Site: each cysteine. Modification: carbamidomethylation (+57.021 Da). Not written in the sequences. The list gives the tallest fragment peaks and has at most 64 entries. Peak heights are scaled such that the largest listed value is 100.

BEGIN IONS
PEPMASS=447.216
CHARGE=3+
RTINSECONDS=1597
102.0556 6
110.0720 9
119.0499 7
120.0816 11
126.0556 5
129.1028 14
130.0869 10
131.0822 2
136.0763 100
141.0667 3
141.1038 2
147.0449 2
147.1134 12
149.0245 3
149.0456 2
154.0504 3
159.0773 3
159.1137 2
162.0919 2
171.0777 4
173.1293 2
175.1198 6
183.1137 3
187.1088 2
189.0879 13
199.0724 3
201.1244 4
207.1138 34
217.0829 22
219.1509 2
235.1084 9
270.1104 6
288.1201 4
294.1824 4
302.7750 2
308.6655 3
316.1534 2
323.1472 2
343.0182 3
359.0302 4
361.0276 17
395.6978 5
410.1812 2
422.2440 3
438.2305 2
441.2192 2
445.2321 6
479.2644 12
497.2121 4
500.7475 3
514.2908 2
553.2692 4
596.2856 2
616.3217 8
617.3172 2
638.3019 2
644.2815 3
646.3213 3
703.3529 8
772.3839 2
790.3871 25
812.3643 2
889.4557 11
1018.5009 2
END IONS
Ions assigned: immonium E 102.0556 | immonium H 110.0720 | immonium F 120.0816 | y1-H2O 129.1028 | y1-NH3 130.0869 | int AS-CO 131.0822 | immonium Y 136.0763 | int AS-H2O 141.0667 | y1 147.1134 | int AS 159.0773 | int VS-CO 159.1137 | y3^2 183.1137 | int VS 187.1088 | int SE-CO 189.0879 | int SE-H2O 199.0724 | a2 207.1138 | int SE 217.0829 | b2 235.1084 | int ASE-H2O 270.1104 | int ASE 288.1201 | y2 294.1824 | y6^2 308.6655 | int SEV 316.1534 | int HGGA 323.1472 | y8^2 395.6978 | y4 422.2440 | y9^2 445.2321 | y5 479.2644 | y10-H2O^2 500.7475 | y11^2 553.2692 | y6 616.3217 | y7 703.3529 | y8-H2O 772.3839 | y8 790.3871 | y9 889.4557 | y10 1018.5009
Interpretation: YASEVSSHGGAFK, near certain, 99%
PTMs: none
Chemical formula: C59H86N16O20
Calculated mass: 1338.6204 Da
Intensity explained: 80%
Bonds covered: 11 of 12
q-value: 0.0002
Protein match: Signal recognition particle subunit SRP68 (Srp68, A0A8I6G2B2)
Residues: 559-571
Taxon: Rattus norvegicus
Observed mass: 1338.626 Da
Order taken from the database: Y1-A2

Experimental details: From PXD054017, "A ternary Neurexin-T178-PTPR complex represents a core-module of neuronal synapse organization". Species listed for the study: Mus musculus and Rattus norvegicus. Protein cleavage by trypsin. Fragmentation technique: HCD.